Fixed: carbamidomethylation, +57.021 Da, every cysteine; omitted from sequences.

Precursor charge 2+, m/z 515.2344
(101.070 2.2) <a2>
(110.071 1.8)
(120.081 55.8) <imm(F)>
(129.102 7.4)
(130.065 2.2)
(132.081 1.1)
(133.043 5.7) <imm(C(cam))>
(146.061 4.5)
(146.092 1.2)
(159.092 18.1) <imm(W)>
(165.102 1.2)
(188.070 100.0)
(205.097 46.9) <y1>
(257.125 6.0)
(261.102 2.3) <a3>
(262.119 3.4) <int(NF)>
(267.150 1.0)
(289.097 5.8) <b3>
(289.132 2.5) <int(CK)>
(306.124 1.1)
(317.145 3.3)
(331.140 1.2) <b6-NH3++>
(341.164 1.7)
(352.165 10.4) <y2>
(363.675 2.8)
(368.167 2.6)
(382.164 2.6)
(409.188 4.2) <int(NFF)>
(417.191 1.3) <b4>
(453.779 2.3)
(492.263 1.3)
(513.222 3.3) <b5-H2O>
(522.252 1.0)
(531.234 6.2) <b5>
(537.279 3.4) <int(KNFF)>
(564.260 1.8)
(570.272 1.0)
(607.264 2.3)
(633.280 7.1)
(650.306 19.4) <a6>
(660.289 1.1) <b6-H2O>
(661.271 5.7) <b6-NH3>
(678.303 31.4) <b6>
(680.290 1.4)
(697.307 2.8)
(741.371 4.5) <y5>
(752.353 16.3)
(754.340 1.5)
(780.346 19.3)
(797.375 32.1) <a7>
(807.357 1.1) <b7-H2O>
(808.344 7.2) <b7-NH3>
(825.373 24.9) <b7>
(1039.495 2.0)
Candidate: AGCKNFFW
Confidence: strong, 90%
PTMs: only the fixed ones | Formula: C49H64N12O11S | Calculated monoisotopic mass: 1028.4538 Da | Error: +0.4 ppm | Cleavages seen: 5 of 7 | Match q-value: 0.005 | Protein match: Somatostatin (Sst, P60041) | Protein positions: 103-110 | Taxon: Mus musculus | Neutral mass: 1028.454 Da | Residues whose order the peaks leave open: A1-C3

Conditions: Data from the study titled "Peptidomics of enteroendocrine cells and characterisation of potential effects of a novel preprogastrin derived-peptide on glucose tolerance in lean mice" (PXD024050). The origin of the sample is Mus musculus. Proteolytic digestion was not part of the sample preparation. Run on Q Exactive.